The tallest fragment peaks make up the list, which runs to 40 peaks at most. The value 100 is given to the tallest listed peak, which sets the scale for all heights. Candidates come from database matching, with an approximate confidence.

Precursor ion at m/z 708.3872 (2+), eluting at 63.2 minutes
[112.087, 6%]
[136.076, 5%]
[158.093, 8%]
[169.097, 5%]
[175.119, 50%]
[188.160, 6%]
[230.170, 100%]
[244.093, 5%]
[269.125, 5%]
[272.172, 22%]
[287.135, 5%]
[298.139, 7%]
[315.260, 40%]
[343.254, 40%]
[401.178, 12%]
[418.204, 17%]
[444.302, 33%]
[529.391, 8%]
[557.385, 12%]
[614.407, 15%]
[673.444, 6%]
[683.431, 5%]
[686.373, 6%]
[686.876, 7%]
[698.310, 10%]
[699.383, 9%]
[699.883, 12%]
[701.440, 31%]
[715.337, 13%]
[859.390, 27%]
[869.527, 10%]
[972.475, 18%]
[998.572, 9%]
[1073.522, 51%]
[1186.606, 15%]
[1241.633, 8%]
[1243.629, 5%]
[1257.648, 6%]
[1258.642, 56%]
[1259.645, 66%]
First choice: [+229.1629]-ITIGSPAENER [99%]
Mass error: -1.4 ppm; Matched intensity: 73%; Bond coverage: 8 of 10; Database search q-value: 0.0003; Neutral mass: 1414.760 Da; Residues the ladder does not order: P6-A7, N9-E10
Ion assignments:
m/z 112.087: immonium R-NH3
m/z 158.093: y1-NH3
m/z 169.097: internal PA
m/z 175.119: y1
m/z 230.170: cleaved tag
m/z 244.093: internal EN
m/z 287.135: y2-NH3
m/z 298.139: internal PAE
m/z 315.260: a1
m/z 343.254: b1
m/z 401.178: y3-NH3
m/z 418.204: y3
m/z 444.302: b2
m/z 529.391: a3
m/z 557.385: b3
m/z 614.407: b4
m/z 673.444: a5
m/z 683.431: b5-H2O
m/z 698.310: y6-NH3
m/z 699.383: precursor-H2O 2+
m/z 699.883: precursor-H2O 2+ 13C
m/z 701.440: b5
m/z 715.337: y6
m/z 859.390: y8
m/z 869.527: b7
m/z 972.475: y9
m/z 998.572: b8
m/z 1073.522: y10

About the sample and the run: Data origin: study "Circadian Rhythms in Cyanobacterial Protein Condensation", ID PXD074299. Organism of origin: Synechococcus elongatus PCC 7942 = FACHB-805. Conditions of this sample: strain: PCC 7942; time: dawn; extract: insoluble pellet fraction. Proteolytic enzyme: trypsin. Instrument used: Orbitrap Fusion Lumos. Fragmentation used: HCD.